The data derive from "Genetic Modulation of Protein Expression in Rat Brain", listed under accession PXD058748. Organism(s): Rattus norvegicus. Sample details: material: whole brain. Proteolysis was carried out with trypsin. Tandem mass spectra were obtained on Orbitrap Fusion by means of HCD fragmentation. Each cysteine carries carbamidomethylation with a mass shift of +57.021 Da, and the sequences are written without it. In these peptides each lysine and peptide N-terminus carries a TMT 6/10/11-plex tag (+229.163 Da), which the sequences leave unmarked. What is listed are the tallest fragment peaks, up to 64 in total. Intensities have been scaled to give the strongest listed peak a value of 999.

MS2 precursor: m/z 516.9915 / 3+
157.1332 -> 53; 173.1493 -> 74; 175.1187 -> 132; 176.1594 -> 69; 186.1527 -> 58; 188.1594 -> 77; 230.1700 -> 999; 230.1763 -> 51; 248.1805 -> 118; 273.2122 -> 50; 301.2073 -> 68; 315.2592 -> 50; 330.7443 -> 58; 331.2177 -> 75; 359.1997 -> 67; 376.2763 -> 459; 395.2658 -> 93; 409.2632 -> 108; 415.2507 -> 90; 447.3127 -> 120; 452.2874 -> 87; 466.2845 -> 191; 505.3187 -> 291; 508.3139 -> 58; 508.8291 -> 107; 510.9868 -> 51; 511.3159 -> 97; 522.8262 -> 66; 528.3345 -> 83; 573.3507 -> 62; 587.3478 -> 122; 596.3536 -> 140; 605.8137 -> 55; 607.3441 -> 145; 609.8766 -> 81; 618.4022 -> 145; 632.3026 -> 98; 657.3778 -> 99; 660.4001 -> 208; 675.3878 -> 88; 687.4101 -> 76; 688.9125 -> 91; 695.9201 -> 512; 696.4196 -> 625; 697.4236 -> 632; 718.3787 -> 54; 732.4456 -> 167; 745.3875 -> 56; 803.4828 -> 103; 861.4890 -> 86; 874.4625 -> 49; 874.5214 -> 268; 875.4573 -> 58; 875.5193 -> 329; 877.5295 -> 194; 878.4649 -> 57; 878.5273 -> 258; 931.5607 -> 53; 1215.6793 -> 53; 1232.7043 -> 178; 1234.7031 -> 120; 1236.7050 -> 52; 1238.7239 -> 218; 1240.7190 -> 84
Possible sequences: {"TKENLEK": "toss-up", "TKENIEK": "toss-up"}
The sequence fits with Ile and with Leu.
Precursor neutral mass: 1547.953 Da
Fragment assignments for the leading candidate: cleaved tag (230.17), y_1 (376.28), y_2 (505.32), b_4++ (466.28), y_4 (732.45), y_3 (618.40), b_6++ (587.35), b_3++ (409.26), prec-NH3+++ (511.32), y_5 (861.49), y_6++ (609.88), b_1 (331.22), b_5++ (522.83), b_4 (931.56), prec-H2O+++ (510.99)